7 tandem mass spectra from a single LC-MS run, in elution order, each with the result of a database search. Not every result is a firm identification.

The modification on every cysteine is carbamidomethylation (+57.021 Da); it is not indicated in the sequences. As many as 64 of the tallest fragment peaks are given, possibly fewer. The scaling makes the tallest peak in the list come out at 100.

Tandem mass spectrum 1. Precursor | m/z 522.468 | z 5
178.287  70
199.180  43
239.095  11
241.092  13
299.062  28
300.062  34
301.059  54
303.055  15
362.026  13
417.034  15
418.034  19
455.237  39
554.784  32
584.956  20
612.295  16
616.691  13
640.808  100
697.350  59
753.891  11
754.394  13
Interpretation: ILNKPM[Oxidation]NM[Oxidation]QLLGDAQPHTGGERR (confidence 0.90)
Assigned peaks:
640.808,y12++
697.350,y13++
199.180,a2
455.237,y8++
554.784,y10++
612.295,y11++
754.394,y14++ 13C
753.891,y14++

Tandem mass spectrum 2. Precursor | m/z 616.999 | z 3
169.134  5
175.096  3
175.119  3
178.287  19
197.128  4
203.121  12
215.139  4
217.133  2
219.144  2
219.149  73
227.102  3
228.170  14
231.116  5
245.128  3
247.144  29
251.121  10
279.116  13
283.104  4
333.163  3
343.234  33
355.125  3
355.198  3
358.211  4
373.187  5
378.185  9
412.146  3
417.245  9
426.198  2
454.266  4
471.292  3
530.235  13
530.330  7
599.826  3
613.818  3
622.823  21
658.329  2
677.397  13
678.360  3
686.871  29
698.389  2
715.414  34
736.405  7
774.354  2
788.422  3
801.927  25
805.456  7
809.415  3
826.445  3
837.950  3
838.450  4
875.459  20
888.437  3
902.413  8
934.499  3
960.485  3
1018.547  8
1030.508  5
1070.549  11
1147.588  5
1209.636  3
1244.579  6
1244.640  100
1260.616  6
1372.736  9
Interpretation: no confident match

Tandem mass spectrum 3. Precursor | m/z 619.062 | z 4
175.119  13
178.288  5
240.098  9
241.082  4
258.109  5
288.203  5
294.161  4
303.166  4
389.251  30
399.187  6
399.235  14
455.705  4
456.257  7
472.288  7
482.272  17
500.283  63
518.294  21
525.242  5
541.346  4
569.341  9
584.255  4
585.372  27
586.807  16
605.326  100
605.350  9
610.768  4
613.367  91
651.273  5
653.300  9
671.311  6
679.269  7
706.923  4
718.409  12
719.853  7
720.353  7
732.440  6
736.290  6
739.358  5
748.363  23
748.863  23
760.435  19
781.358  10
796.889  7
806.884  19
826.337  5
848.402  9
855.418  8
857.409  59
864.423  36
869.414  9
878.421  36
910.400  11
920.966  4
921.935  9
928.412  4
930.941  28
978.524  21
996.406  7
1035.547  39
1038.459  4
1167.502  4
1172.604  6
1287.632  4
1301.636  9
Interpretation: unidentified

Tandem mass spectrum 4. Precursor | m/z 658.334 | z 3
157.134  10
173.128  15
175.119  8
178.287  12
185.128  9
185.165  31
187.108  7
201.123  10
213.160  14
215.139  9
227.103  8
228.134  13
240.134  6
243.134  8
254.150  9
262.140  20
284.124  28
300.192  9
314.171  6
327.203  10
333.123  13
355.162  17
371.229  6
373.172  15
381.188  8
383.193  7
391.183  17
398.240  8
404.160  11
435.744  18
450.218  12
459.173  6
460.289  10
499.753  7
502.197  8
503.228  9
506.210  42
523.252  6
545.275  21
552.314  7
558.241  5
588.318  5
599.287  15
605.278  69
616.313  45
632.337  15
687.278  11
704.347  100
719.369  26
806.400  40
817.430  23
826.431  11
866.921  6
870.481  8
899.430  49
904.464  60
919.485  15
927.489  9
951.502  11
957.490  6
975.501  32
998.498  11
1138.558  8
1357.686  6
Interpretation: unknown

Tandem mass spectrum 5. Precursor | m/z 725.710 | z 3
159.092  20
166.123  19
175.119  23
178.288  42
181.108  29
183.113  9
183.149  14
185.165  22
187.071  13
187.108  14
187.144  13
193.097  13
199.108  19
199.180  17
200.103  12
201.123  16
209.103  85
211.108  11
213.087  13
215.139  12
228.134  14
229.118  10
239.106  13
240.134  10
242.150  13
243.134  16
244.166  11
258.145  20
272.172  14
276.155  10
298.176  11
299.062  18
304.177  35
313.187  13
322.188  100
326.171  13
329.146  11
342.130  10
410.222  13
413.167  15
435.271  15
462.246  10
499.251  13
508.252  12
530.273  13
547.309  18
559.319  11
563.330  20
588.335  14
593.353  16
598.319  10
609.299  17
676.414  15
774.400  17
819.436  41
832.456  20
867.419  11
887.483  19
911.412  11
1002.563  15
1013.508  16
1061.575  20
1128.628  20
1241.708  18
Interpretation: no confident match

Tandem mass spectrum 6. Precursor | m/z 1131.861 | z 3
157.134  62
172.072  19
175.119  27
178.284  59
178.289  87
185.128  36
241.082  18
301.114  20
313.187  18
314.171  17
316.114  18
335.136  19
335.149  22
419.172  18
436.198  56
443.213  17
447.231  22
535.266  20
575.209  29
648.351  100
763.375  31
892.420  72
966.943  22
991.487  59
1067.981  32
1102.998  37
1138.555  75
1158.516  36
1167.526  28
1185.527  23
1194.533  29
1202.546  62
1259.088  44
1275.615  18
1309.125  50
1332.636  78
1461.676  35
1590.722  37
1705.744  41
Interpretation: unidentified

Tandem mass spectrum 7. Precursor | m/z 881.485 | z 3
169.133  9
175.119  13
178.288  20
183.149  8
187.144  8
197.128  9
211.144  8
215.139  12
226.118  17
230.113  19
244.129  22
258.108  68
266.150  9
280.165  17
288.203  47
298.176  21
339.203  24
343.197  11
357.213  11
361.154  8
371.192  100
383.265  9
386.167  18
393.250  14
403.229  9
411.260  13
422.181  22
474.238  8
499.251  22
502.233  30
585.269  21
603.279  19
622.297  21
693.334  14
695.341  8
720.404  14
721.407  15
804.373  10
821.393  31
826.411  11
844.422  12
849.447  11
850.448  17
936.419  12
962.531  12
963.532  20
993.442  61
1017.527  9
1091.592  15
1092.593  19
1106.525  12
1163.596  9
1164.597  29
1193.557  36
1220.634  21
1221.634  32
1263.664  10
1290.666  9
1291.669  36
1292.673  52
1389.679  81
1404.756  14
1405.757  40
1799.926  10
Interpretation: none found

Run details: Taxon: Escherichia coli. Digestion was done with trypsin. The mass spectrometer used for acquisition was Orbitrap Fusion Lumos.